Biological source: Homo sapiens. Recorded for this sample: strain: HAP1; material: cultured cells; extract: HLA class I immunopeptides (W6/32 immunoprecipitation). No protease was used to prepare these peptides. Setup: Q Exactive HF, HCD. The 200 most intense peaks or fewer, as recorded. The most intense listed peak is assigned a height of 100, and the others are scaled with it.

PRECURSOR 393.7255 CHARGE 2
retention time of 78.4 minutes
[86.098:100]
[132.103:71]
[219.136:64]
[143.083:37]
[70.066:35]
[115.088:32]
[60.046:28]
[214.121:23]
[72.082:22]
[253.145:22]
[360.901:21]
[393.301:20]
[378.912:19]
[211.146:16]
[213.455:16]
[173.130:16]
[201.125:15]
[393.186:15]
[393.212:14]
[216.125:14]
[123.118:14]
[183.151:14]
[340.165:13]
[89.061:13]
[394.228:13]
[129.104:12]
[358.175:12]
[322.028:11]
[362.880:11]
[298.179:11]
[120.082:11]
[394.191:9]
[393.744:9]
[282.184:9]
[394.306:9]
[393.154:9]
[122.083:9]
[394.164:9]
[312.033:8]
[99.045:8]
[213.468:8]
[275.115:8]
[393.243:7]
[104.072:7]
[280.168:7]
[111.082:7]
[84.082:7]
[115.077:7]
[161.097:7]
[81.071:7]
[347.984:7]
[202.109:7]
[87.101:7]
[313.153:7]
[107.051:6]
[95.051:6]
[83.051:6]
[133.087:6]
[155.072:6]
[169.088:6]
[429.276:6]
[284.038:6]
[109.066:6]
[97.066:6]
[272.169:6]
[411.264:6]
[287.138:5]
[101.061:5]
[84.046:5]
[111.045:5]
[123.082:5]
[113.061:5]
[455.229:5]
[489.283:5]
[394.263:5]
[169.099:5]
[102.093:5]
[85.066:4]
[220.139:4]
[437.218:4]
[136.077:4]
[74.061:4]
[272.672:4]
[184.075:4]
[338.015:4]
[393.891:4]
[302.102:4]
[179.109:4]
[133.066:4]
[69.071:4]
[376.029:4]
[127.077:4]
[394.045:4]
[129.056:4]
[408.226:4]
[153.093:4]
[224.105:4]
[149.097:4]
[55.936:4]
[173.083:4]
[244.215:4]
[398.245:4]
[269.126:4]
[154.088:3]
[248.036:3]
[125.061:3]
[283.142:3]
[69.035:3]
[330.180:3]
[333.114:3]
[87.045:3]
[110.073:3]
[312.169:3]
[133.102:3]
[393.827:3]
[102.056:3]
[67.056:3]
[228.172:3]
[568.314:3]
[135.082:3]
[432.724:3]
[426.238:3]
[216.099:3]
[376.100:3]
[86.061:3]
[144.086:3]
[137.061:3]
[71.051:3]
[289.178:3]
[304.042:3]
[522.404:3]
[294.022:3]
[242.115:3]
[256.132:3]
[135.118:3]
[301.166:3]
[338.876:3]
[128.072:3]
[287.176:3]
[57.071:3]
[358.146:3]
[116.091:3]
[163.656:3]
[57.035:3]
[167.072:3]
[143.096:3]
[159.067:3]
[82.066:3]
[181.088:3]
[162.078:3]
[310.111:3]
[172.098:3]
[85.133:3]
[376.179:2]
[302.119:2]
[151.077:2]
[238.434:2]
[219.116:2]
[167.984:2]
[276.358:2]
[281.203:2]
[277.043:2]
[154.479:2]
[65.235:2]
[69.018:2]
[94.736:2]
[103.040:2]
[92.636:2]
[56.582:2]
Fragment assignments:
* 132.10 = y1 +L
* 219.14 = y2 +S
* 429.28 = y4 +PL
* 143.08 = b2 +AA
* 214.12 = b3 +A
* 358.18 = b5 +GS
* 455.23 = b6 +P
* 568.31 = b7 +L
* 201.13 = y2-H2O
* 411.26 = y4-H2O
* 340.17 = b5-H2O
* 437.22 = b6-H2O
* 115.09 = a2
* 330.18 = a5
* 183.15 = internal PL-CO
* 211.15 = internal PL
* 216.10 = internal AGS
* 224.11 = internal GSP-H2O
* 242.12 = internal GSP
* 280.17 = internal SPL-H2O
* 287.14 = internal AAGS
* 298.18 = internal SPL
* 313.15 = internal AGSP
* 60.05 = imm(S)
* 70.07 = imm(P)
* 86.10 = imm(L/I)
* 87.10 = imm(L/I) isotope
* 116.09 = a2 isotope
* 144.09 = b2 isotope
* 220.14 = y2 isotope
Best match: AAAGSPLSL
Conf.: very high, 98%
Runners-up: none
PTMs: none
Theoretical neutral mass: 785.4283 Da
Mass error: +10.3 ppm
Cleavages seen: 6 of 8
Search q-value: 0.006
From protein: Zinc finger protein 385A (ZNF385A, Q96PM9)
Species: Homo sapiens
Precursor neutral mass: 785.436 Da